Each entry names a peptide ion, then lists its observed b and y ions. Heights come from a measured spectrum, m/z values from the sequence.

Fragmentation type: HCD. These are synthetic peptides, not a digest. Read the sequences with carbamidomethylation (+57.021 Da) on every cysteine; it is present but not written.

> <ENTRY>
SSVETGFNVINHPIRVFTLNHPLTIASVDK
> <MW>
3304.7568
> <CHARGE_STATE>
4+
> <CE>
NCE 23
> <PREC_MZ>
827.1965
m/z (Th)	Int. (%)	assignment
147.113	21	y1
175.071	12	b2
262.140	12	y2
274.140	18	b3
403.182	21	b4
472.277	23	y9^2
504.230	6	b5
561.251	5	b6
633.336	5	b17^3
654.370	7	y12^2
674.390	14	y18^3
708.320	8	b7
720.076	5	y19^3
733.409	6	y7
758.090	15	y20^3
795.785	25	y21^3
828.808	10	y22^3
866.822	20	y23^3
915.845	25	y24^3
929.836	6	b25^3
934.852	100	y25^3
943.546	29	y9
949.500	8	b17^2
968.535	92	y26^3
1011.081	6	y18^2
1011.549	78	y27^3
1034.515	11	b10
1044.572	18	y28^3
1056.565	6	b19^2
1113.587	9	b20^2
//

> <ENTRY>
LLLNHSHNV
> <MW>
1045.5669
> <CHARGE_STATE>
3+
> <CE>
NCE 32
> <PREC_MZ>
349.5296
m/z (Th)	Int. (%)	assignment
118.086	25	y1
227.175	66	b2
232.129	51	y2
297.143	32	y5^2
354.165	36	y6^2
369.188	100	y3
410.707	26	y7^2
456.220	71	y4
467.249	14	y8^2
593.279	49	y5
707.322	54	y6
820.406	14	y7
//

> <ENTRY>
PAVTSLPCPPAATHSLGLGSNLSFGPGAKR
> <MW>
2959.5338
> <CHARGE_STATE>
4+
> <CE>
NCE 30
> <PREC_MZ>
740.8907
m/z (Th)	Int. (%)	assignment
169.097	59	b2
175.119	15	y1
264.666	7	y5^2
268.166	34	b3
293.177	11	y6^2
366.711	7	y7^2
369.213	17	b4
410.227	9	y8^2
431.272	4	y4
456.245	14	b5
523.791	2	y10^2
528.325	22	y5
567.307	3	y11^2
569.329	24	b6
585.347	40	y6
666.382	4	b7
680.032	3	y21^3
680.870	3	y14^2
712.383	46	y22^3
732.415	38	y7
737.412	4	y15^2
765.727	4	y23^3
780.928	5	y16^2
798.078	9	y24^3
819.447	51	y8
826.413	8	b8
829.422	3	b17^2
835.773	4	y25^3
849.458	9	y17^2
899.982	4	y18^2
914.475	4	b19^2
932.531	8	y9
935.500	3	y19^2
971.019	5	y20^2
1015.012	5	b21^2
1019.545	22	y21^2
1046.574	2	y10
1068.071	100	y22^2
1091.555	2	b11
1133.606	3	y11
1148.087	6	y23^2
1188.604	4	b24^2
1190.628	9	y12
1196.613	18	y24^2
1303.712	2	y13
1360.733	7	y14
1560.849	4	y16
1697.908	2	y17
//

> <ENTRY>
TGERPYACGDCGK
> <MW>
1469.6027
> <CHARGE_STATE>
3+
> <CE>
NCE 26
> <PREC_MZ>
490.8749
m/z (Th)	Int. (%)	assignment
147.113	2	y1
159.076	18	b2
204.134	4	y2
222.614	2	b4^2
240.100	1	y4^2
268.610	2	y5^2
271.140	2	b5^2
288.119	2	b3
348.626	21	y6^2
352.672	7	b6^2
364.165	12	y3
384.144	6	y7^2
388.190	24	b7^2
444.220	6	b4
468.206	11	b8^2
479.192	8	y4
514.202	4	y9^2
536.213	46	y5
554.230	1	b10^2
592.253	15	y10^2
656.774	57	y11^2
685.285	100	y12^2
696.244	38	y6
704.336	15	b6
767.281	10	y7
775.373	23	b7
930.344	2	y8
935.404	1	b8
1027.397	1	y9
//

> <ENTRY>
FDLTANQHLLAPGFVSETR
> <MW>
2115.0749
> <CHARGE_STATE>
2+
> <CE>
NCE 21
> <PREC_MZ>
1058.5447
m/z (Th)	Int. (%)	assignment
276.167	15	y2
784.913	13	y14^2
790.373	9	b7
820.431	8	y15^2
870.955	8	y16^2
892.452	100	y8
927.497	43	y17^2
963.489	48	y9
1040.516	33	b9
1076.573	37	y10
1153.600	38	b10
1189.658	17	y11
1224.637	76	b11
1326.716	14	y12
1840.923	7	b17
//

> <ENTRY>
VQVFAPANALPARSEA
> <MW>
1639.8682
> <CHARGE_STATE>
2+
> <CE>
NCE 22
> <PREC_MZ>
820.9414
m/z (Th)	Int. (%)	assignment
228.134	39	b2
327.203	28	b3
462.231	1	y4
474.271	11	b4
533.268	1	y5
545.308	37	b5
548.791	11	y11^2
584.309	6	y12^2
630.321	44	y6
642.361	1	b6
657.844	5	y13^2
668.380	1	b13^2
707.378	13	y14^2
711.896	2	b14^2
713.398	3	b7
743.405	11	y7
771.407	4	y15^2
776.418	10	b15^2
814.442	9	y8
827.441	3	b8
898.478	6	b9
928.485	5	y9
999.522	2	y10
1011.562	17	b10
1096.575	100	y11
1167.612	22	y12
1314.680	21	y13
1413.749	14	y14
//

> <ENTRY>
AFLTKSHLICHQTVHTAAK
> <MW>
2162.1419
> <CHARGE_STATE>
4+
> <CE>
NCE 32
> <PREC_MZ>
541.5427
m/z (Th)	Int. (%)	assignment
145.097	3	y3^2
147.113	32	y1
218.150	21	y2
219.113	61	b2
264.150	4	y5^2
289.187	6	y3
332.197	10	b3
390.235	20	y4
393.219	4	b7^2
433.245	3	b4
460.247	6	y12^3
479.587	6	b12^3
496.767	18	y9^2
513.270	11	b13^3
527.294	28	y5
534.944	5	y14^3
546.292	4	b14^3
576.783	27	y10^2
577.642	27	y15^3
611.325	68	y16^3
626.362	12	y6
633.325	25	y11^2
649.019	100	y17^3
689.867	20	y12^2
698.042	14	y18^3
727.410	40	y7
758.396	14	y13^2
785.430	5	b7
801.912	43	y14^2
855.468	18	y8
865.960	21	y15^2
916.483	14	y16^2
992.527	10	y9
//

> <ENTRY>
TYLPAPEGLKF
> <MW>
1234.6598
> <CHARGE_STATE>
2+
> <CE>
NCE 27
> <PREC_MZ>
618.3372
m/z (Th)	Int. (%)	assignment
166.086	2	y1
265.118	84	b2
294.181	5	y2
345.695	2	y6^2
378.202	14	b3
381.213	1	y7^2
429.740	19	y8^2
464.287	2	y4
475.255	1	b4
486.282	19	y9^2
546.292	1	b5
593.329	1	y5
690.382	20	y6
761.419	5	y7
829.409	1	b8
858.472	100	y8
942.493	1	b9
971.556	18	y9
1134.619	1	y10
//

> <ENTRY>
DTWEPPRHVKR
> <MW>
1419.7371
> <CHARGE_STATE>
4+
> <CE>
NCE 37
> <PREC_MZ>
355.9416
m/z (Th)	Int. (%)	assignment
175.119	99	y1
217.082	4	b2
270.174	5	y4^2
297.187	4	y7^3
303.214	19	y2
348.225	6	y5^2
396.751	54	y6^2
402.282	12	y3
445.278	100	y7^2
509.799	6	y8^2
539.341	18	y4
//

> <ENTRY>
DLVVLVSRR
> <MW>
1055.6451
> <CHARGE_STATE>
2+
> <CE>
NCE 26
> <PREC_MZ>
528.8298
m/z (Th)	Int. (%)	assignment
175.119	34	y1
229.118	41	b2
328.187	30	b3
365.240	7	y6^2
414.774	16	y7^2
418.252	8	y3
427.255	23	b4
471.316	100	y8^2
517.320	17	y4
540.339	7	b5
630.405	22	y5
729.473	15	y6
882.541	37	b8
//

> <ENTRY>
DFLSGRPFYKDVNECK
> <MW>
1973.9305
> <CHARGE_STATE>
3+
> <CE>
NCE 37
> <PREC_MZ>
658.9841
m/z (Th)	Int. (%)	assignment
147.113	22	y1
263.103	96	b2
307.143	100	y2
376.187	7	b3
436.186	14	y3
446.713	2	y7^2
463.219	1	b4
528.245	2	y8^2
550.229	29	y4
606.314	1	b10^2
649.297	27	y5
650.306	12	y10^2
663.828	2	b11^2
676.341	6	b6
713.362	3	b12^2
756.867	12	y12^2
764.324	26	y6
770.383	1	b13^2
800.383	63	y13^2
856.925	43	y14^2
892.419	12	y7
920.462	5	b8
930.459	1	y15^2
1083.526	4	b9
1211.621	2	b10
1299.604	8	y10
1326.648	1	b11
1455.705	1	y11
//

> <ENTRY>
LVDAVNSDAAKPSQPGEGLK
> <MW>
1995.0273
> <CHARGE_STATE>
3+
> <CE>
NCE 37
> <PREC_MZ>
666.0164
m/z (Th)	Int. (%)	assignment
147.113	17	y1
213.160	30	b2
260.197	5	y2
317.218	19	y3
328.187	25	b3
399.224	8	b4
446.261	4	y4
456.743	4	y9^2
503.282	4	y5
520.790	6	y10^2
600.335	82	y6
692.857	7	y14^2
728.394	4	y7
749.878	16	y15^2
799.413	7	y16^2
815.426	8	y8
834.931	8	y17^2
892.445	18	y18^2
912.479	100	y9
1040.573	12	y10
1111.611	12	y11
1182.648	7	y12
1384.707	8	y14
//

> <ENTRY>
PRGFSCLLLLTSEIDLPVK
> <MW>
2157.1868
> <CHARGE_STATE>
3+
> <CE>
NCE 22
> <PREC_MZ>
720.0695
m/z (Th)	Int. (%)	assignment
147.113	11	y1
246.181	2	y2
343.234	51	y3
353.160	2	b6^2
409.703	19	b7^2
456.318	19	y4
466.245	60	b8^2
501.279	12	y9^2
522.787	100	b9^2
557.821	13	y10^2
571.345	20	y5
579.329	58	b10^2
614.363	7	y11^2
629.852	39	b11^2
670.905	2	y12^2
673.368	5	b12^2
684.429	30	y6
737.890	23	b13^2
794.432	10	b14^2
813.472	23	y7
818.398	14	b7
851.945	30	b15^2
900.504	58	y8
908.487	21	b16^2
931.482	27	b8
1001.551	74	y9
1006.548	9	b18^2
1044.566	25	b9
1114.635	32	y10
1157.650	6	b10
1227.719	13	y11
//

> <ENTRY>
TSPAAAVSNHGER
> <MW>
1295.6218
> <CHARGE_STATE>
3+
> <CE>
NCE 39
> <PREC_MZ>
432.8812
m/z (Th)	Int. (%)	assignment
175.119	44	y1
181.095	6	y3^2
189.087	22	b2
249.625	11	y4^2
304.162	5	y2
306.646	6	y5^2
350.162	26	y6^2
361.183	39	y3
399.696	21	y7^2
435.215	23	y8^2
470.733	20	y9^2
498.242	33	y4
499.251	4	b6
506.252	9	y10^2
612.285	28	y5
699.317	100	y6
798.385	31	y7
799.394	13	b9
869.422	30	y8
940.460	23	y9
1011.497	18	y10
//